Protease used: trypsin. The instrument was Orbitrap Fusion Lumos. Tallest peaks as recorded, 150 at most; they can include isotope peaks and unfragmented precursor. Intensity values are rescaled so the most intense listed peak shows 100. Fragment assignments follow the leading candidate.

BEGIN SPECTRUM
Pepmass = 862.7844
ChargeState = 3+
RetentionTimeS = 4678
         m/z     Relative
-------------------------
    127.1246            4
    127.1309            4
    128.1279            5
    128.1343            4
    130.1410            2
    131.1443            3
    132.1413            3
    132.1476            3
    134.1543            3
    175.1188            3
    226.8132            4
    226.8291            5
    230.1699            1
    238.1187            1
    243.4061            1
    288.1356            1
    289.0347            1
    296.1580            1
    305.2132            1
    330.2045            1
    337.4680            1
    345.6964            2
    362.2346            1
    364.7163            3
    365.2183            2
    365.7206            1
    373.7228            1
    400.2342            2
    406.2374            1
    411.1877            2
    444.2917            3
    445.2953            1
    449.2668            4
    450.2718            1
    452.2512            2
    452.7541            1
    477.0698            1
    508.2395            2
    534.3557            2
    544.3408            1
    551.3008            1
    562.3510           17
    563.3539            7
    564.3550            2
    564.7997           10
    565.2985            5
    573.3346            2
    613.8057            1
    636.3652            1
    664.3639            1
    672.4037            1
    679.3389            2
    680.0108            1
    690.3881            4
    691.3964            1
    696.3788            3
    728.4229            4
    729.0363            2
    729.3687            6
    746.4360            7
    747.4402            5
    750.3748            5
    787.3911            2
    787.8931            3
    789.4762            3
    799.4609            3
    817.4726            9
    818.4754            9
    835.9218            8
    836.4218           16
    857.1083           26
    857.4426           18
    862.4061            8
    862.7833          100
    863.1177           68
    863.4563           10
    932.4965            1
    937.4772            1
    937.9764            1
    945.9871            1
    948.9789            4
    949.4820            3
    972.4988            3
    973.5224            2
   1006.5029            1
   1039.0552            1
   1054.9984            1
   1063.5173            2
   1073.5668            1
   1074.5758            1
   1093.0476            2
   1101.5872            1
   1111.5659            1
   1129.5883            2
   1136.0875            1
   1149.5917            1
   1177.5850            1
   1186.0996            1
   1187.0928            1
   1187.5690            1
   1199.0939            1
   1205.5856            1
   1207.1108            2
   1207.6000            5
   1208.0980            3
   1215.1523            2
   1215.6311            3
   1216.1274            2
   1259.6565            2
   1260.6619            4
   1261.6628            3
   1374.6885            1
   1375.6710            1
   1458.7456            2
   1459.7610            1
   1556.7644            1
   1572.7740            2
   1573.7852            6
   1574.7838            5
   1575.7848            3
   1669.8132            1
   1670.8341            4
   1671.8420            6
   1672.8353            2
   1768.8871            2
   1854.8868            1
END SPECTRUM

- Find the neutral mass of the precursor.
  2585.331 Da, found by subtracting 1.00728 from the m/z and multiplying the difference by 3.

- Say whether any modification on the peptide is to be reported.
  Yes (a TMTpro tag on the N-terminus).

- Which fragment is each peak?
  175.1188 is y1 +R, 696.3788 is y6, 972.4988 is y8 +FE, 564.7997 is y9++ +R, 729.3687 is y12++ +ITD, 948.9789 is y16++, 1006.5029 is y17++ +D, 1063.5173 is y18++ +N, 690.3881 is b3 +[TMTpro]-RND, 345.6964 is b3++, 452.2512 is b5++ +VN, 1129.5883 is b7 +PE, 1458.7456 is b10 +ITD, 945.9871 is b13++ +RFE, 1093.0476 is b15++ +FF, 1149.5917 is b16++ +I, 613.8057 is y10-NH3++, 1054.9984 is y18-NH3++, 1111.5659 is b7-H2O, 937.4772 is b13-NH3++, 857.1083 is prec-NH3+++, 862.7833 is prec+++, 305.2132 is tag ion, 127.1246 is tag reporter, 127.1309 is tag reporter, 128.1279 is tag reporter, 128.1343 is tag reporter, 130.1410 is tag reporter, 131.1443 is tag reporter, 132.1413 is tag reporter, 132.1476 is tag reporter, 134.1543 is tag reporter, 452.7541 is b5++ 13C, 565.2985 is y9++ 13C, 691.3964 is b3 13C, 857.4426 is prec-NH3+++ 13C, 863.1177 is prec+++ 13C, 863.4563 is prec+++ 13C2, 937.9764 is b13-NH3++ 13C, 949.4820 is y16++ 13C, 1459.7610 is b10 13C

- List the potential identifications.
  [TMTpro]-RNDVNPEITDRFEFFIGGR
Reliability: 99%

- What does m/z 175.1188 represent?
  That's y1 at m/z 175.1188, in other words the last residue (R), charge 1+.

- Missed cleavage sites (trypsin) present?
  It contains 2, located after R1 and R11.

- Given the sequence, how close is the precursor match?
  The calculated m/z comes out at 862.7843, for an error of +0.1 ppm.